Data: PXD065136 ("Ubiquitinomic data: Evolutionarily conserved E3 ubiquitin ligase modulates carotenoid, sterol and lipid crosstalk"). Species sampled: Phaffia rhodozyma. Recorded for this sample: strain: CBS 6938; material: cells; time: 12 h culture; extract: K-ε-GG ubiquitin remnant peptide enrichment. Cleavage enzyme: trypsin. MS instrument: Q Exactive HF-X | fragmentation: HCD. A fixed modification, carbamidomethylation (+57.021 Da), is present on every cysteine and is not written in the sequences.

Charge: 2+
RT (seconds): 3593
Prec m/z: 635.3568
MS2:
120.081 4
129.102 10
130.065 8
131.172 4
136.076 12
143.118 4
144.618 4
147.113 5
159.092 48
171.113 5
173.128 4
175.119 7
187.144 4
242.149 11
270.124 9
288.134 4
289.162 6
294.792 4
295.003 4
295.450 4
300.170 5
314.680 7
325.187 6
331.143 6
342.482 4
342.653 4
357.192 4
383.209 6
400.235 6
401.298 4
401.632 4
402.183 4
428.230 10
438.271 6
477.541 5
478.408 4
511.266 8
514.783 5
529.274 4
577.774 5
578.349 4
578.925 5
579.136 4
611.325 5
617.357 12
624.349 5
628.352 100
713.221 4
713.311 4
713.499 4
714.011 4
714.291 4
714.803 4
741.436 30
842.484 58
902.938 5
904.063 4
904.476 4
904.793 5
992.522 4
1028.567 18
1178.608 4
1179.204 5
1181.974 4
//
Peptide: AGLWTLPK[+114.0429]GGR [high]
PTMs: a diglycine remnant of ubiquitin on K8 | Calculated monoisotopic mass: 1268.6990 Da | Error: +0.1 ppm | Share of listed intensity explained: 64% | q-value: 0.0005 | Protein's organism: Phaffia rhodozyma
Fragment ions: 175.119 (y1); 289.162 (y3); 628.352 (y5); 314.680 (y5^2); 741.436 (y6); 842.484 (y7); 1028.567 (y8); 514.783 (y8^2); 242.149 (b3); 428.230 (b4); 529.274 (b5); 611.325 (y5-NH3); 511.266 (b5-H2O); 624.349 (b6-H2O); 400.235 (a4); 143.118 (GL-CO internal); 171.113 (GL internal); 270.124 (WT-H2O internal); 288.134 (WT internal); 300.170 (LW internal); 357.192 (GLW internal); 159.092 (imm W)